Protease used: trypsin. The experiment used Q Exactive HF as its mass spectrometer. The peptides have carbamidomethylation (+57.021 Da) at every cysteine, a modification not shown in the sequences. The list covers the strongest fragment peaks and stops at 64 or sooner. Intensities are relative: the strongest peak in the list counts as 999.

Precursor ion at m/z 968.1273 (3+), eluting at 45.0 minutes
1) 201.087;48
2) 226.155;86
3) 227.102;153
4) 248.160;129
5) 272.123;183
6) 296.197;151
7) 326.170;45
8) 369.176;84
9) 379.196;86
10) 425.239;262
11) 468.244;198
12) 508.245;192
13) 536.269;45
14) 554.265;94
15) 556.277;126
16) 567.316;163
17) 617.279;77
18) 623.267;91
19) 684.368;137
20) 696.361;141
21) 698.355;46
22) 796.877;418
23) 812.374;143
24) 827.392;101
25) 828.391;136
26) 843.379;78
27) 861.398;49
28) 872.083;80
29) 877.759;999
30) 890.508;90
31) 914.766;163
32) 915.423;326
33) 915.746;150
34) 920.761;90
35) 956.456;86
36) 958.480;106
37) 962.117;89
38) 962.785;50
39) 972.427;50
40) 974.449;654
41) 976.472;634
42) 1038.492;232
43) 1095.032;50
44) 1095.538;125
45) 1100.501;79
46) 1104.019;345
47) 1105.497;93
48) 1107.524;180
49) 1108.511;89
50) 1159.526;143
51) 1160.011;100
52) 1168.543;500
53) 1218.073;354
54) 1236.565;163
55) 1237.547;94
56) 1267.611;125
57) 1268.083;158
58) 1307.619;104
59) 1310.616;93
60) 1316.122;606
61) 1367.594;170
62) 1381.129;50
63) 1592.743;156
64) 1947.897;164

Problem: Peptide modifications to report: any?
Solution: No, there is none to report.

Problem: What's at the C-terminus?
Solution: Lysine, symbol K.

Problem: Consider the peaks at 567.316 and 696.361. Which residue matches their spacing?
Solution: Taking the difference yields 129.045, in agreement with glutamate (E), residue mass 129.043.

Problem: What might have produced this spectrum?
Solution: AAEPVVEMKPEEPKMEMPQKDEMTK
Certainty: very high, 99%
Other candidates: none

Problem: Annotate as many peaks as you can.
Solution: 201.087 = internal AE | 226.155 = internal KP | 227.102 = internal EP | 248.160 = y2 | 272.123 = b3 | 296.197 = internal PVV | 326.170 = internal EPV | 369.176 = b4 | 379.196 = y3 | 425.239 = internal EPVV | 468.244 = b5 | 508.245 = y4 | 554.265 = y9(2+) | 556.277 = internal PVVEM | 567.316 = b6 | 617.279 = internal PKMEM | 623.267 = y5 | 696.361 = b7 | 796.877 = y13(2+) | 827.392 = b8 | 861.398 = y14(2+) | 877.759 = y22(3+) | 958.480 = y8-18 | 962.117 = parent-18(3+) | 974.449 = y16(2+) | 976.472 = y8 | 1038.492 = y17(2+) | 1104.019 = y18(2+) | 1107.524 = y9 | 1159.526 = y19-18(2+) | 1160.011 = y19-17(2+) | 1168.543 = y19(2+) | 1218.073 = y20(2+) | 1236.565 = y10 | 1267.611 = y21(2+) | 1307.619 = y22-17(2+) | 1310.616 = b12 | 1316.122 = y22(2+) | 1367.594 = y11 | 1592.743 = y13 | 1947.897 = y16